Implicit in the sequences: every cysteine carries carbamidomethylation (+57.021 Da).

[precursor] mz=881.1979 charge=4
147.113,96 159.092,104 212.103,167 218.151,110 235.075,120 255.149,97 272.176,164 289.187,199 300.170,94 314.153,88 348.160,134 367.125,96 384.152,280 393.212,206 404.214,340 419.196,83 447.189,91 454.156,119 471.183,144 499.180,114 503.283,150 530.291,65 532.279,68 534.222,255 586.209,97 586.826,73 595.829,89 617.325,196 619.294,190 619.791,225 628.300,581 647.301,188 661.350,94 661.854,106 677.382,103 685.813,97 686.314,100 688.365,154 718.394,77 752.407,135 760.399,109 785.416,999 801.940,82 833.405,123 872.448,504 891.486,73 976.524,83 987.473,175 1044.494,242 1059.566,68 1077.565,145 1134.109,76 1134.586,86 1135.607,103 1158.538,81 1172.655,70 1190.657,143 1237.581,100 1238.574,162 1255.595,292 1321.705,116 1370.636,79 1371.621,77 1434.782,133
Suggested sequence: WLPIHTVETIMISVISM(+15.99)LADPNGDSPANVDAAK
Match confidence: 0.99
Modified residues: oxidation on M17
Calculated monoisotopic mass: 3520.7582 Da
Precursor error: +1.2 ppm
Cleavages seen: 20 of 32
Source protein: Ubiquitin-conjugating enzyme E2 G1 (UBE2G1, P62253)
Protein positions: 111-143
Precursor neutral mass: 3520.762 Da
Annotated peaks: 147.113: y1, 159.092: immonium W, 212.103: int(PN), 218.151: y2, 235.075: int(SM(+15.99)), 272.176: a2, 289.187: y3, 300.170: b2, 348.160: int(ISM(+15.99)), 384.152: int(DPNG), 393.212: y8^2, 404.214: y4, 419.196: int(SM(+15.99)LA), 447.189: int(M(+15.99)LAD), 471.183: int(PNGDS), 503.283: y5, 586.826: b10-H2O^2, 595.829: b10^2, 617.325: y6, 619.294: y13-H2O^2, 619.791: y13-NH3^2, 628.300: y13^2, 661.350: b11^2, 661.854: b11^2 iso1, 685.813: y14^2, 686.314: y14^2 iso1, 688.365: y7, 752.407: b13-H2O^2, 785.416: y8, 801.940: b14-H2O^2, 872.448: y9, 976.524: b8, 987.473: y10, 1044.494: y11, 1059.566: b9-H2O, 1077.565: b9, 1158.538: y12, 1172.655: b10-H2O, 1190.657: b10, 1237.581: y13-H2O, 1238.574: y13-NH3, 1255.595: y13, 1321.705: b11, 1434.782: b12

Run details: Taxonomy: Homo sapiens. Peptides were generated by digestion with trypsin. Precursor fragmentation: HCD.